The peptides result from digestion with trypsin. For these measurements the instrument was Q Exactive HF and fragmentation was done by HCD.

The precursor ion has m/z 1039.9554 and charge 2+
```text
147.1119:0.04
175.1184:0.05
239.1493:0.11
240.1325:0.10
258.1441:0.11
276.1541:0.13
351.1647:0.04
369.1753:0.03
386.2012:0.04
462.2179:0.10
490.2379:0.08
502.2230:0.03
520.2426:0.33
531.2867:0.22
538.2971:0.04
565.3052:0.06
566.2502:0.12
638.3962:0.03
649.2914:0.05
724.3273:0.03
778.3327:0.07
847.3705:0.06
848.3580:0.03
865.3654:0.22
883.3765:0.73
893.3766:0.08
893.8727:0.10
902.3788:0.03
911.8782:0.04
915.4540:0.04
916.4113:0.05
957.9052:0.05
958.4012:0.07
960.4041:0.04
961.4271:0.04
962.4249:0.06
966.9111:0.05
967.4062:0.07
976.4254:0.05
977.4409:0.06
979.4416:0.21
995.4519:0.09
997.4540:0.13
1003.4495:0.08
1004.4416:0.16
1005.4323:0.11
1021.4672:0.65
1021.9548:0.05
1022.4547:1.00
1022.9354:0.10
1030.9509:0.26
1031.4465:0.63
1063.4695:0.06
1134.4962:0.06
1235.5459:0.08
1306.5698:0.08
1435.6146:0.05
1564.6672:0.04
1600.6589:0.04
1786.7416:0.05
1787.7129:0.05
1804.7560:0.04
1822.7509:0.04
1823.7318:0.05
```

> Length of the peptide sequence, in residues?
Length: 18 residues.

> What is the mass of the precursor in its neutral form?
Applying (m/z − 1.00728) × 2 yields 2077.896 Da.

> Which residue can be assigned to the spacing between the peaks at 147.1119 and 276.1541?
The step is 129.0422; glutamate (E) has residue mass 129.0426 and matches it.

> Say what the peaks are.
prec-NH3++ 1031.4465 | prec-H2O++ 1030.9509 | y2 276.1541 | b2-H2O 239.1493 | y2-H2O 258.1441 | b16-NH3++ 893.8727 | y4 462.2179 | b2-NH3 240.1325 | y12 1306.5698 | y11 1235.5459 | b16-H2O++ 893.3766 | y17-NH3++ 967.4062 | b17-H2O++ isotope 958.4012 | y9 1063.4695 | y10 1134.4962 | b16-NH3 1786.7416 | y13 1435.6146 | b17++ 966.9111 | y8 976.4254 | b17-H2O++ 957.9052 | y16 1822.7509 | y16++ 911.8782 | b14-NH3 1600.6589 | b3 386.2012 | y1 147.1119 | y14 1564.6672 | b3-NH3 369.1753 | b16++ 902.3788

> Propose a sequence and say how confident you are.
QKEEEEATASERNDADEK - very high